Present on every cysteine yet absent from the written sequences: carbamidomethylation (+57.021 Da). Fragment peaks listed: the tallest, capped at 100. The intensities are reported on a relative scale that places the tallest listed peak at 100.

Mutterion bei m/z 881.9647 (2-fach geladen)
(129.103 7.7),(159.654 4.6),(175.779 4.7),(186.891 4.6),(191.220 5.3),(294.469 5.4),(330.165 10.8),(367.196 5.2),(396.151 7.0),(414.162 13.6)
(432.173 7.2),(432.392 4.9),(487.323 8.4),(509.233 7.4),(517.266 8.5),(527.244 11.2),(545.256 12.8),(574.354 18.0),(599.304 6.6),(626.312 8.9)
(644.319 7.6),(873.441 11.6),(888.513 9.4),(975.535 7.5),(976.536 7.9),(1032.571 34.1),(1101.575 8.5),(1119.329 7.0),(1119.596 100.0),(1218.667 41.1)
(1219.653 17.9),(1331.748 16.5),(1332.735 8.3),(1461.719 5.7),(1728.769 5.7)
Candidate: AGSSELVSGSSQVSGGLLK, high, 90%
Modifications: none
Formula: C73H127N21O29
Bond coverage: 8 of 18
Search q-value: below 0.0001
Protein's organism: Bacillus atrophaeus
Neutral mass: 1761.915 Da
Fragment annotation:
y12	1119.596
y13	1218.667
y11	1032.571
y6	574.354
y14	1331.748
b5-H2O	414.162
b6	545.256
precursor-NH3^2	873.441
b6-H2O	527.244
SEL internal	330.165
y9	888.513
b7-H2O	626.312
y12-H2O	1101.575
y5	487.323
y10 iso1	976.536
y1-H2O	129.103
b7	644.319
y10	975.535
b5	432.173

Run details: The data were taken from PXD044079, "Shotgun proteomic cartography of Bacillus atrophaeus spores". Species sampled: Bacillus atrophaeus ATCC 9372. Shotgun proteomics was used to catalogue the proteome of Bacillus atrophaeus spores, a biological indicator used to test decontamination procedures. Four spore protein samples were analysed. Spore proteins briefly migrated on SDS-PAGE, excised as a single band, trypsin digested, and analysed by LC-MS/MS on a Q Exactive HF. Experimental condition: strain: ATCC 9372; material: spores; extract: SDS-PAGE single band, trypsin digest. Protein cleavage by trypsin. Data were collected on Q Exactive HF.